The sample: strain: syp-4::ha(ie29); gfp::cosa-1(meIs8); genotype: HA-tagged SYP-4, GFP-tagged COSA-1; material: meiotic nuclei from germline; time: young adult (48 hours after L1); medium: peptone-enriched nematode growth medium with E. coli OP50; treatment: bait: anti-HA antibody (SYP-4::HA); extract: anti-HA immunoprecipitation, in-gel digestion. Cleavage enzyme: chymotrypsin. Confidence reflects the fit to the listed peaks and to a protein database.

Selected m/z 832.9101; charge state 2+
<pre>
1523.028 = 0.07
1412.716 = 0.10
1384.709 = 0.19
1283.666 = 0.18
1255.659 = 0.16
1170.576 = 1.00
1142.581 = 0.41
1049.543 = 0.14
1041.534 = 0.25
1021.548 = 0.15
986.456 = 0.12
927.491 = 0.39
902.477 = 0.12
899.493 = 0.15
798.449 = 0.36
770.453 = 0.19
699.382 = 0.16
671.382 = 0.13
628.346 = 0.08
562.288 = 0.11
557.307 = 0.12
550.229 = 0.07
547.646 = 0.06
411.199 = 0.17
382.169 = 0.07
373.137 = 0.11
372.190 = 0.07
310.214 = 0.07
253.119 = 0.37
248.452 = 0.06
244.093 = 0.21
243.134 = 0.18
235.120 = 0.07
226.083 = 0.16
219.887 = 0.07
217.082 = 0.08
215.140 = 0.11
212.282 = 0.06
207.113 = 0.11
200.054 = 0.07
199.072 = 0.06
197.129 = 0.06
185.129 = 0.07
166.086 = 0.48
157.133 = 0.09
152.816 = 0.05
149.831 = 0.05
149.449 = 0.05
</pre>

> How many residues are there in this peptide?
It has 15 residues.

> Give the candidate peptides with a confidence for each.
LASERAAVENELESF
Match probability: 99%

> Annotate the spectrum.
a2 (157.133), y1 (166.086), b2 (185.129), internal-SE-18 (199.072), internal-EL-28 (215.140), internal-SE (217.082), internal-EN-18 (226.083), internal-EL (243.134), internal-EN (244.093), y2 (253.119), internal-ENE (373.137), b5 (557.307), b6 (628.346), a7 (671.382), b7 (699.382), a8 (770.453), b8 (798.449), a9 (899.493), b9 (927.491), b10 (1041.534), a11 (1142.581), b11 (1170.576), a12 (1255.659), b12 (1283.666), a13 (1384.709), b13 (1412.716)

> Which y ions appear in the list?
y1 and y2.

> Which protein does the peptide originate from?
Hypoxia up-regulated protein 1 (CELE_T24H7.2, Q22758), residues 689 to 703.